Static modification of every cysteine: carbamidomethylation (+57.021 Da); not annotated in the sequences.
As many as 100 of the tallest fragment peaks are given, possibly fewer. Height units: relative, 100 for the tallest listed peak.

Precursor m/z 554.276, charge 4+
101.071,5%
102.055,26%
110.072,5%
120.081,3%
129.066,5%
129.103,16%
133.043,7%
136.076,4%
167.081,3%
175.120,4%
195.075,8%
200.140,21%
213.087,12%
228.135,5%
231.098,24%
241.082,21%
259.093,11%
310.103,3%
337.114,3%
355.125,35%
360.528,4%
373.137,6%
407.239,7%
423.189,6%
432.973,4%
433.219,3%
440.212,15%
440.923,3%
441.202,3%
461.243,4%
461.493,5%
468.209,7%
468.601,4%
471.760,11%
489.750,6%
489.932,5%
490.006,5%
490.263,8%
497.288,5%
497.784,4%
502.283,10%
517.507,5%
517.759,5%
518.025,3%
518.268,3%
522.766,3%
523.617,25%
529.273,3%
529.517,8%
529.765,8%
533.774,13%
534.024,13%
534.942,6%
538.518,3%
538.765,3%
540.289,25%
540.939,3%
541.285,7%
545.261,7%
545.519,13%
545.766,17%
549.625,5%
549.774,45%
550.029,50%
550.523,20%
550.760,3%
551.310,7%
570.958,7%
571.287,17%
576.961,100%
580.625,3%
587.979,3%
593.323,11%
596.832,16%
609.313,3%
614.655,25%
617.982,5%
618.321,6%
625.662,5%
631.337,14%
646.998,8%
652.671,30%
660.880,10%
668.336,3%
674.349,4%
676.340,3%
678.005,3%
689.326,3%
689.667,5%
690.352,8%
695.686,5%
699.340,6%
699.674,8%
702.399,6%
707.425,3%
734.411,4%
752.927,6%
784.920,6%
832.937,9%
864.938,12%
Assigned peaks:
y(1) 175.120
y(7)^2 407.239
y(8)^2 471.760
y(9)^2 540.289
y(9)^3 360.528
y(10)^2 596.832
y(11)^2 660.880
y(11)^3 440.923
y(12)^3 489.932
y(13)^2 784.920
y(13)^3 523.617
y(14)^2 864.938
y(14)^3 576.961
y(15)^3 614.655
y(15)^4 461.243
y(16)^3 652.671
y(17)^3 695.686
b(2) 259.093
b(3) 373.137
y(13)-64^2 752.927
y(14)-64^2 832.937
b(2)-18 241.082
b(3)-18 355.125
b(4)-18 468.209
a(1) 102.055
a(2) 231.098
parent-18^4 549.774
NI-28 internal 200.140
NI internal 228.135
imm. H 110.072
imm. C(cam) 133.043
y(15)^4 13C 461.493
y(12)^3 13C 490.263
parent-18^4 13C 550.029
Proposed peptide: EENICTM[Oxidation]KLHENIARPSR
ID confidence: 99%
Formula: C90H152N30O31S2 | Calculated mass: 2213.0681 Da | Intensity explained: 58% | Bonds covered: 12 of 17 | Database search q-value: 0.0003 | Precursor neutral mass: 2213.075 Da | Peptide ends: one end was not made by the enzyme | Order not shown by the fragments: N12-S17

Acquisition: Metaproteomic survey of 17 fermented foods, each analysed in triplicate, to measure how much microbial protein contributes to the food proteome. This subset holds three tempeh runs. The sample: material: tempeh; extract: SDS lysate, S-Trap tryptic peptides. Proteins were cut into peptides with trypsin. Which instrument and fragmentation? Orbitrap Exploris 480 and HCD.